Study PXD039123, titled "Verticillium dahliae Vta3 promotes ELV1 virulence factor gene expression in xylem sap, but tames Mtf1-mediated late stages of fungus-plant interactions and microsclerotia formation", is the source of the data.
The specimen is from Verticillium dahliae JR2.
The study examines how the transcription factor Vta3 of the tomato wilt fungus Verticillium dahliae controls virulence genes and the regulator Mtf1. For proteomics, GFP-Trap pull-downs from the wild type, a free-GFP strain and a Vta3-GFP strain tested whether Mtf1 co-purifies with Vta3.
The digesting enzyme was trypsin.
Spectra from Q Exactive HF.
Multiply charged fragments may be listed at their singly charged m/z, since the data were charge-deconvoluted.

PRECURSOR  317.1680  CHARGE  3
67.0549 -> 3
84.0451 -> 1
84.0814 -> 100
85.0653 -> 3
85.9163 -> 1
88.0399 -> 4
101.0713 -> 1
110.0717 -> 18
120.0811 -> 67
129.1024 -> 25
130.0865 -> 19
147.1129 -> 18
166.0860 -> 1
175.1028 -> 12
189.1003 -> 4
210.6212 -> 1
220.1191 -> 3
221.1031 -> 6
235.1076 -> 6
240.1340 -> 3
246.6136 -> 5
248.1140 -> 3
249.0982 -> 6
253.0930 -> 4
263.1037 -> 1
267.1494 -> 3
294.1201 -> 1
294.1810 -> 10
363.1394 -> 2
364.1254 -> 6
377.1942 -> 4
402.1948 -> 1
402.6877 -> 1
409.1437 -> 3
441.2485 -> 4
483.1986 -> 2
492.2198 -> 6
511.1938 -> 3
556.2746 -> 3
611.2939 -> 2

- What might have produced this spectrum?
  {"KQHDFFK": "98%"}

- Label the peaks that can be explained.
  84.0451  imm Q-NH3
84.0814  imm K-NH3
88.0399  imm D
101.0713  imm Q
110.0717  imm H
129.1024  y1-H2O+
130.0865  y1-NH3+
147.1129  y1+
189.1003  b3-NH3++
235.1076  int. DF-CO
240.1340  b2-NH3+
246.6136  b4-NH3++
253.0930  int. HD
263.1037  int. DF
294.1810  y2+
377.1942  b3-NH3+
402.1948  b6++
402.6877  y6-NH3++
441.2485  y3+
492.2198  b4-NH3+
556.2746  y4+

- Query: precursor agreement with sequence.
  The error is +0.4 ppm relative to the theoretical m/z of 317.1679.

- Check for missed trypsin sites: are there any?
  Missed cleavages: 1; C-terminal to K1.

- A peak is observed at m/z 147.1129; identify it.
  m/z 147.1129 is due to y1+, that is, the last residue (K), charge 1+.